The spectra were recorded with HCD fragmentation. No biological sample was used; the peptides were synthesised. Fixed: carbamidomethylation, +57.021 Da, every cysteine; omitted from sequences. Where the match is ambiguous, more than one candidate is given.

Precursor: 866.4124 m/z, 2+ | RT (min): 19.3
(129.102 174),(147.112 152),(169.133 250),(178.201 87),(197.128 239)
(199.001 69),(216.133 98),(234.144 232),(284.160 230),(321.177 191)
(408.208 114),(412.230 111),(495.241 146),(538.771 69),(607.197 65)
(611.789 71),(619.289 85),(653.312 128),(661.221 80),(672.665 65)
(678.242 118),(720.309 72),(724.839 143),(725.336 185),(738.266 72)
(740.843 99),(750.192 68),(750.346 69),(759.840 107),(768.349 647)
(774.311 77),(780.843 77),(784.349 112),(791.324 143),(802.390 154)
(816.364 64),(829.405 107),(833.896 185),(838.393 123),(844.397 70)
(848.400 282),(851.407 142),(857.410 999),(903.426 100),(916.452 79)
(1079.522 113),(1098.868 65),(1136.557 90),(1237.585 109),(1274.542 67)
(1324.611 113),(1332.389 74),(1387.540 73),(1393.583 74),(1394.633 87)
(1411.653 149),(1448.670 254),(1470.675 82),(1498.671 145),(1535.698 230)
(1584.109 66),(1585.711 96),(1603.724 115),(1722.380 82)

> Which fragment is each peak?
mz,ion
147.112,y1
234.144,y2
321.177,y3
408.208,y4
495.241,y5
653.312,y7
816.364,y8
611.789,y11++
1448.670,y13
724.839,y13++
1535.698,y14
768.349,y14++
197.128,b2
284.160,b3
829.405,b7
916.452,b8
1079.522,b9
1136.557,b10
1237.585,b11
619.289,b11++
1324.611,b12
1411.653,b13
1498.671,b14
1585.711,b15
129.102,y1-H2O
216.133,y2-H2O
759.840,y14-NH3++
1394.633,b13-NH3
740.843,b14-H2O++
784.349,b15-H2O++
169.133,a2
857.410,precursor-H2O++
725.336,y13++ isotope

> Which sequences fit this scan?
- PVSPERYSYGTSSSSK, 99%

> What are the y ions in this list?
y1, y2, y3, y4, y5, y7, y8, y11, y13 and y14.

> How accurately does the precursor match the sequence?
Compared with the calculated m/z (866.4128), the error amounts to -0.5 ppm.

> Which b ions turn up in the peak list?
b2, b3, b7, b8, b9, b10, b11, b12, b13, b14 and b15.

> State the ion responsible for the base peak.
You are looking at precursor-H2O++ at m/z 857.410, which corresponds to the whole peptide after loss of water.